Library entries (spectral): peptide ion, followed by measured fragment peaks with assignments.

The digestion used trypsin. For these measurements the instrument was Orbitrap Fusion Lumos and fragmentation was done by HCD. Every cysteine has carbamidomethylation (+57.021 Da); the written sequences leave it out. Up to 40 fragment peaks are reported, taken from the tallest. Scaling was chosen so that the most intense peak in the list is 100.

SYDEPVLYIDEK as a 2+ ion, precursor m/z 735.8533
223.11 = 100 "a2"
885.48 = 89
756.44 = 87
249.16 = 75
136.08 = 64 "immonium Y"
1069.60 = 51
976.54 = 50 "y8"
998.56 = 49
277.16 = 45
585.37 = 44
128.11 = 43
1198.64 = 40
366.13 = 34 "b3"
144.10 = 31
251.10 = 28 "b2"
159.09 = 26
477.24 = 22
406.20 = 22
364.15 = 19
245.08 = 19
175.12 = 19
667.33 = 17 "y5"
293.11 = 16
134.12 = 16
504.27 = 15 "y4"
120.08 = 15
152.13 = 15
699.42 = 15
780.42 = 15 "y6"
126.09 = 15
115.09 = 14
129.10 = 14 "y1-H2O"
225.17 = 14
279.10 = 13
391.18 = 13 "y3"
941.58 = 13
156.12 = 12
147.11 = 11 "y1"
151.13 = 11
389.25 = 11
Est. probability: 99%

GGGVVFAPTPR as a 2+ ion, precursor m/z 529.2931
688.38 = 100 "y6"
91.11 = 91
195.17 = 68
261.16 = 64
787.45 = 63 "y7"
144.10 = 57
243.15 = 55 "a4"
271.14 = 50 "b4"
128.11 = 49
90.11 = 48
149.14 = 46
129.10 = 45
86.10 = 45
541.31 = 39 "y5"
145.10 = 39
470.27 = 38 "y4"
120.08 = 38 "immonium F"
260.15 = 31
194.17 = 30
730.41 = 30
136.08 = 28
769.50 = 25
173.45 = 23
173.09 = 22
886.50 = 22
230.11 = 22
134.12 = 21
342.21 = 21
835.46 = 20
768.50 = 18
695.45 = 18
572.35 = 18
276.16 = 17
517.37 = 17
516.37 = 16
178.13 = 16
224.17 = 15
316.19 = 15
767.50 = 14
90.05 = 14
Est. probability: 99%

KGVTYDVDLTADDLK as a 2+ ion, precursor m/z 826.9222
144.10 = 100
195.17 = 98
194.17 = 91
129.10 = 88 "y1-H2O"
147.11 = 84 "y1"
260.20 = 79 "y2"
218.15 = 54
857.47 = 53
878.43 = 45 "b8"
126.09 = 45
230.11 = 44
247.15 = 42
270.18 = 39
136.08 = 36 "immonium Y"
130.09 = 34 "y1-NH3"
285.19 = 34 "b3"
120.08 = 33
687.33 = 32
152.13 = 30
134.12 = 30
219.15 = 29
830.45 = 29
772.90 = 29
775.42 = 29 "y7"
98.10 = 28
662.33 = 28 "y6"
664.33 = 28 "b6"
772.40 = 27
175.12 = 27
649.33 = 27
1393.65 = 26 "b13"
375.22 = 26 "y3"
295.17 = 26
989.51 = 25 "y9"
1104.54 = 25 "y10"
293.11 = 25
890.45 = 24 "y8"
411.19 = 24
128.11 = 24
193.16 = 24
Est. probability: 99%